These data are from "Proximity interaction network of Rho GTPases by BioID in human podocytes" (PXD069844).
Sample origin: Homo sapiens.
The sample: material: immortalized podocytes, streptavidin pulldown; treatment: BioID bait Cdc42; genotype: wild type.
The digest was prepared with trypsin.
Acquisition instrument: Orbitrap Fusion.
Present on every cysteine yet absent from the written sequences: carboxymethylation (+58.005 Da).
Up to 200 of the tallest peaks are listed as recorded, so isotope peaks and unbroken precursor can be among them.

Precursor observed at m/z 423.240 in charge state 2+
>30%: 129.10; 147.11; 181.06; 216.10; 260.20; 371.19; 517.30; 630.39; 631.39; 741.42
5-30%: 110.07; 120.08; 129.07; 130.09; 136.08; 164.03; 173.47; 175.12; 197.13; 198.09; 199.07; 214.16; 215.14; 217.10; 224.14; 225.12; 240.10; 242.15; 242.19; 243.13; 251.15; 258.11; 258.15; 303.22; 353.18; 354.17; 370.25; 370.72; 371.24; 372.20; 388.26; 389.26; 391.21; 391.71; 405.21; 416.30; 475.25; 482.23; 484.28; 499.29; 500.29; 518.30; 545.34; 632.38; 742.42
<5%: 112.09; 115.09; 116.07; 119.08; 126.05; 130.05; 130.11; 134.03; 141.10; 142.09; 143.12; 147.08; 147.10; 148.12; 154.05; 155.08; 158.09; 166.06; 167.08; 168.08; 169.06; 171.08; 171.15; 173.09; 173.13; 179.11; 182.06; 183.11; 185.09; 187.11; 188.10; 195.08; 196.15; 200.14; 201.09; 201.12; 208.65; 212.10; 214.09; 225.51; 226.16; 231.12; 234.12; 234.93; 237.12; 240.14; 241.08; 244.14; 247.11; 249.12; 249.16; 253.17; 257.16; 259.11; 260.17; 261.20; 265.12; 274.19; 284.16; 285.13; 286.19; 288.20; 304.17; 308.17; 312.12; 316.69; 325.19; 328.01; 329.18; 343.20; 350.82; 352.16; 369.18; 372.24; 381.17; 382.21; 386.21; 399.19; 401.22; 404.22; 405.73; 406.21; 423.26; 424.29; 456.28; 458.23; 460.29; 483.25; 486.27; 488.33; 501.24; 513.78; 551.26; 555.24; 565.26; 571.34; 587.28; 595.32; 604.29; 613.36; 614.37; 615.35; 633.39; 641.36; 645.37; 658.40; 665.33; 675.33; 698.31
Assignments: y1 at 147.11; y2 at 260.20; y3 at 388.26; y4 at 517.30; y5 at 630.39; b2 at 216.10; b3 at 329.18; y1-H2O at 129.10; y1-NH3 at 130.09; y2-H2O at 242.19; y3-H2O at 370.25; y3-NH3 at 371.24; y4-H2O at 499.29; y5-NH3 at 613.36; y6-NH3 at 741.42; y6-H2O++ at 370.72; b2-H2O at 198.09; b2-NH3 at 199.07; a2 at 188.10; QI-CO internal at 214.16; IE-CO internal at 215.14; IE-H2O internal at 225.12; EQ-H2O internal at 240.10; QI internal at 242.15; IE internal at 243.13; EQ internal at 258.11; QIE-H2O internal at 353.18; QIE internal at 371.19; IEQL internal at 484.28; y1-H2O 13C at 130.11; y1 13C at 148.12; b2 13C at 217.10; IE internal 13C at 244.14; EQ internal 13C at 259.11; y2 13C at 261.20; QIE internal 13C at 372.20; y3-NH3 13C at 372.24; y3 13C at 389.26; y4-H2O 13C at 500.29; y4 13C at 518.30; y5 13C at 631.39; y6-NH3 13C at 742.42
Proposed sequence: SQIEQLK, probability 0.75